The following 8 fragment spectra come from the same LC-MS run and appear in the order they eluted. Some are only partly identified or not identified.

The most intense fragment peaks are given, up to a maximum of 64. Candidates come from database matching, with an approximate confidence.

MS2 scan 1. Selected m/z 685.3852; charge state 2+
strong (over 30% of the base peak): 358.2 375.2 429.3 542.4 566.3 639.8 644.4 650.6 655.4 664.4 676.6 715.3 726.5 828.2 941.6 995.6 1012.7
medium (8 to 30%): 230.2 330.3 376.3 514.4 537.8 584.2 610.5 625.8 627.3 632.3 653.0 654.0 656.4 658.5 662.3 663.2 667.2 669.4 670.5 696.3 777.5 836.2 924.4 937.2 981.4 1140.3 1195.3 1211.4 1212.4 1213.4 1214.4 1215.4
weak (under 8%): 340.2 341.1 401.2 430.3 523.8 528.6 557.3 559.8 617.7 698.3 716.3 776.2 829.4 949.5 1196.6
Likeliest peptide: [+229.1629]-QALIAPGDAER (high, 99%)
Elemental formula: C56[13C]4H101N16[15N]O19
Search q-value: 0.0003
Source protein: Talin-2 (TLN2, Q9Y4G6)
Observed mass: 1368.756 Da
Explained peaks: a1 = 330.3, b1 = 358.2, y3 = 375.2, y3 13C = 376.3, a2 = 401.2, b2 = 429.3, b2 13C = 430.3, a3 = 514.4, b3 = 542.4, y6-NH3 or a4 = 627.3, y6 = 644.4, b4 = 655.4, b4 13C = 656.4, p-H2O^2+ = 676.6, y7-NH3 = 698.3, y7 = 715.3, y7 13C = 716.3, b5 = 726.5, y8 = 828.2, y8 13C = 829.4, y9 = 941.6, b8 = 995.6, y10 = 1012.7

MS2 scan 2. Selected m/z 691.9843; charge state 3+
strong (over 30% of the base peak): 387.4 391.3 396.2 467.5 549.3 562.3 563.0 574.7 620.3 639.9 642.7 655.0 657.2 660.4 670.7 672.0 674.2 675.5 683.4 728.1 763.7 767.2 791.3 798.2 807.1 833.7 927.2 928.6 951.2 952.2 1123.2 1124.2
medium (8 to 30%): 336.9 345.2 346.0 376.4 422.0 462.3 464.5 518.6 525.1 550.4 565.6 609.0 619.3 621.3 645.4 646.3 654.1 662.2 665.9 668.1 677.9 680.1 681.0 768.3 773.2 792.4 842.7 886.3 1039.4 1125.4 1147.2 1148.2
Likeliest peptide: [+229.1629]-AGC[+57.0215]TATC[+57.0215]PVC[+57.0215]FASASER (high, 99%)
Elemental formula: C81[13C]4H137N24[15N]O29S3
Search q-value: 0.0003
Source protein: Lysine-specific histone demethylase 2 (KDM1B, Q8NB78)
Observed mass: 2072.931 Da
Explained peaks: y3 = 391.3, y4 = 462.3, y8^2+ = 464.5, b8^2+ = 525.1, y5 = 549.3, y5 13C = 550.4, y10^2+ = 562.3, b9^2+ = 574.7, b4 = 619.3, y6 = 620.3, y6 13C = 621.3, y11^2+ = 642.7, b10-H2O^2+ = 645.4, b10^2+ = 654.1, a5 = 662.2, y13^2+ or b11^2+ = 728.1, b12^2+ = 763.7, y7 = 767.2, y7 13C = 768.3, b6-H2O = 773.2, b6 = 791.3, b6 13C = 792.4, b13^2+ = 807.1, b14^2+ = 842.7, b15^2+ = 886.3, y8 = 927.2, b7 = 951.2, b7 13C = 952.2, y10 = 1123.2, y10 13C = 1124.2

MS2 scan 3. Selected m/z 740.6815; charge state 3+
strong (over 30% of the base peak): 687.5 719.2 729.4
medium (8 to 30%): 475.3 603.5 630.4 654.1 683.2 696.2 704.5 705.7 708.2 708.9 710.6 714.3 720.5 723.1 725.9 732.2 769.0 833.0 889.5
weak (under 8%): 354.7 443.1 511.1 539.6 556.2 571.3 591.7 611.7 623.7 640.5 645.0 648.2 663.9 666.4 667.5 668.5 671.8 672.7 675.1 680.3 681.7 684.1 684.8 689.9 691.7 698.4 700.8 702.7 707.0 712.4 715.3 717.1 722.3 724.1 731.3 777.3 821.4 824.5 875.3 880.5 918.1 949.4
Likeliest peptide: none found
Observed mass: 2219.023 Da

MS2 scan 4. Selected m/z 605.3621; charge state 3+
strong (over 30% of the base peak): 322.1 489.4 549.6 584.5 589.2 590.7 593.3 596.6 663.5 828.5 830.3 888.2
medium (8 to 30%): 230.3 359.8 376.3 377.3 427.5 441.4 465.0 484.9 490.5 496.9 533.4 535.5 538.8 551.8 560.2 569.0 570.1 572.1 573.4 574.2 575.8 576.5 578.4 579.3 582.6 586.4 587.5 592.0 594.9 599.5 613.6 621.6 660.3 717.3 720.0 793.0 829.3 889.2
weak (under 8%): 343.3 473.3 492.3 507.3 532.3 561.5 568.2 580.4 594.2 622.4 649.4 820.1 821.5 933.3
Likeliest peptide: [+229.1629]-K[+229.1629]MYSEIDIK[+229.1629] (high, 99%)
Elemental formula: C74[13C]12H143N14[15N]3O22S
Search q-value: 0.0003
Source protein: 116 kDa U5 small nuclear ribonucleoprotein component (EFTUD2, Q15029)
Observed mass: 1813.064 Da
Explained peaks: y1 = 376.3, b3^2+ = 441.4, b4^2+ = 484.9, y2 = 489.4, b5^2+ = 549.6, y3-H2O = 586.4, b1 = 587.5, p-H2O^3+ = 599.5, b7^2+ = 663.5, y4 = 717.3, b8^2+ = 720.0

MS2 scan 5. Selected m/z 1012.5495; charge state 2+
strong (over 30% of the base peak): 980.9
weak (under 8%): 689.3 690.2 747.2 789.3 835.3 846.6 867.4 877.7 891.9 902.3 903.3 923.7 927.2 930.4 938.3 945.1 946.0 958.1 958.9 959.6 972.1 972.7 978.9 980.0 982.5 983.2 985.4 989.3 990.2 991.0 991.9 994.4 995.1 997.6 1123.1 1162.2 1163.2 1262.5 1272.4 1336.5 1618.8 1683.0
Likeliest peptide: [+229.1629]-ISSMVVM[+15.9949]ENVGQQK[+229.1629] (fairly high, 85%)
Elemental formula: C80[13C]8H152N20[15N]2O27S2
Source protein: ATP-dependent DNA helicase Q1 (RECQL, P46063)
Observed mass: 2023.084 Da
Explained peaks: y4 = 689.3, y4 13C = 690.2

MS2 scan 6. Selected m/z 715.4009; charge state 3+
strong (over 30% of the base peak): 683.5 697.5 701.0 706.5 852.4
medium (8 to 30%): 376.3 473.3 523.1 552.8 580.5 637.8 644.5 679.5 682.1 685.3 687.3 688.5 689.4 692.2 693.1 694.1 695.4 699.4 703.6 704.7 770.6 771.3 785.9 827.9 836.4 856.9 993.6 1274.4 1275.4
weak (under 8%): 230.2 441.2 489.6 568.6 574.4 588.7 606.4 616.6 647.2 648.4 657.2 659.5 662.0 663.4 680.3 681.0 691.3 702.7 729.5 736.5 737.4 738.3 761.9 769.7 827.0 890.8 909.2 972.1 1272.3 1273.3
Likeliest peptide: not identified
Observed mass: 2143.181 Da

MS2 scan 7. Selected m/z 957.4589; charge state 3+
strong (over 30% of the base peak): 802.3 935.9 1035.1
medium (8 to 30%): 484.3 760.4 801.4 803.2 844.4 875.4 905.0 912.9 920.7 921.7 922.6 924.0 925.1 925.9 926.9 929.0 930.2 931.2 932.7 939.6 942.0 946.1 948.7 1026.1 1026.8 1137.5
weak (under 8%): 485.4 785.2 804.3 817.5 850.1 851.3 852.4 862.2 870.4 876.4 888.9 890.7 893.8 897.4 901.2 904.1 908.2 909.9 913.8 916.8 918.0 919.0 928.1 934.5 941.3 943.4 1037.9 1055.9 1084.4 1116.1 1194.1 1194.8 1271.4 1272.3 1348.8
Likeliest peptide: [+229.1629]-LC[+57.0215]SPDPGQANNSEGSDHDYLPLVR (fairly high, 90%)
Elemental formula: C118[13C]4H189N34[15N]O43S
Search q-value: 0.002
Source protein: von Willebrand factor A domain-containing protein 5B2 (VWA5B2, Q8N398)
Observed mass: 2869.355 Da
Explained peaks: y4 = 484.3, y6 = 760.4, y14^2+ = 801.4, b5 = 802.3, b5 13C = 803.2, y7 = 875.4, y7 13C = 876.4, y16^2+ = 893.8, b16^2+ = 930.2, y19-H2O^2+ = 1026.1, y19^2+ = 1035.1, b18^2+ = 1055.9, b8 = 1084.4, b19^2+ or b9-H2O = 1137.5, b20^2+ = 1194.1, b23^2+ = 1348.8

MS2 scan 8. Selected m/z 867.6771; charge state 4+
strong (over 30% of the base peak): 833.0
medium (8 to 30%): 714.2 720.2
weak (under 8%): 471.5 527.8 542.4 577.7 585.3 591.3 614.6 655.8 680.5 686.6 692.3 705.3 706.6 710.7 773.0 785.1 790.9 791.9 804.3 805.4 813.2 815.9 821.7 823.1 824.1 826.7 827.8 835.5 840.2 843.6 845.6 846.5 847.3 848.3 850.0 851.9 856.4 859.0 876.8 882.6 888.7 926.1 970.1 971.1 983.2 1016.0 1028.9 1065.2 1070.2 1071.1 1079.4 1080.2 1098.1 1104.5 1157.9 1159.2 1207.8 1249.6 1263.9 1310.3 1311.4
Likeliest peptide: [+229.1629]-SQEMVHLVNK[+229.1629]ESSETPDQFMTADETR (high, 99%)
Elemental formula: C140[13C]8H237N37[15N]2O52S2
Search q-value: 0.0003
Source protein: CD44 antigen (CD44, P16070)
Observed mass: 3466.679 Da
Explained peaks: y5 = 591.3, y6 = 692.3, b4 = 705.3, b15-H2O^3+ = 714.2, b15^3+ = 720.2, b5 = 804.3, b5 13C = 805.4, b18^3+ = 833.0

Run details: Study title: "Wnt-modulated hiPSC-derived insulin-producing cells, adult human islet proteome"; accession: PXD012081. The biological material was derived from Homo sapiens. The sample: run type: fraction series; material: hiPSC-derived pancreatic endocrine cells and adult pancreatic islets (mixed in TMT pool); extract: basic pH reversed-phase peptide fraction. Cleavage enzyme: trypsin. The spectra come from Orbitrap Fusion, and fragmentation was by CID. Fragments were measured at unit resolution, so match them within 0.5 m/z.